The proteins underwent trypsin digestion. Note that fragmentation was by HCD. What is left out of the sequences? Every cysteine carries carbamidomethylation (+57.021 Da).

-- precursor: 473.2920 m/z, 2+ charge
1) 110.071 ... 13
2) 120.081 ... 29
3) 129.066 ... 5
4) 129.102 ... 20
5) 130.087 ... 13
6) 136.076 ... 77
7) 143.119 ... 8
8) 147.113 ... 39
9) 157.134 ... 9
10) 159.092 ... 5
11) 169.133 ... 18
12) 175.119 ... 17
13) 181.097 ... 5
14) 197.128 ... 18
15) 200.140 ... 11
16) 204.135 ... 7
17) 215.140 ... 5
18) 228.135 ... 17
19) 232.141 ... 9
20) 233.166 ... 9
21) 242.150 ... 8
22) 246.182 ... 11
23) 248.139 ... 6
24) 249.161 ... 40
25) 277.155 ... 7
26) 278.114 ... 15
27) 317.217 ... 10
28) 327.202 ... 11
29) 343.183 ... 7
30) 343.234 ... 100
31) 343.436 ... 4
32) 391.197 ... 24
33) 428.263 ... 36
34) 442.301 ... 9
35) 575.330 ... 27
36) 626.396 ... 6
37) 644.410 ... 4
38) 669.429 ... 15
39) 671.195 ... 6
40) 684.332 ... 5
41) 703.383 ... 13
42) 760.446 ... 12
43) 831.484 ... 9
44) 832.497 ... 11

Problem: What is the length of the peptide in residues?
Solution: 8 residues long.

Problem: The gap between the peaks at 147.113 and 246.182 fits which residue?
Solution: Taking the difference yields 99.069, in agreement with valine (V), residue mass 99.068.

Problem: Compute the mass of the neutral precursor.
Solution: It comes to 944.569 Da, via (m/z − 1.00728) × 2.

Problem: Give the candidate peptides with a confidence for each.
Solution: IYNLVPVK - 99%

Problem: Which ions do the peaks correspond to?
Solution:
129.102 y1-H2O
130.087 y1-NH3
136.076 immonium Y
147.113 y1
169.133 internal VP-CO
197.128 internal VP
200.140 internal NL-CO
228.135 internal NL
246.182 y2
249.161 a2
277.155 b2
278.114 internal YN
327.202 internal NLV
343.234 y3
391.197 b3
442.301 y4
669.429 y6
832.497 y7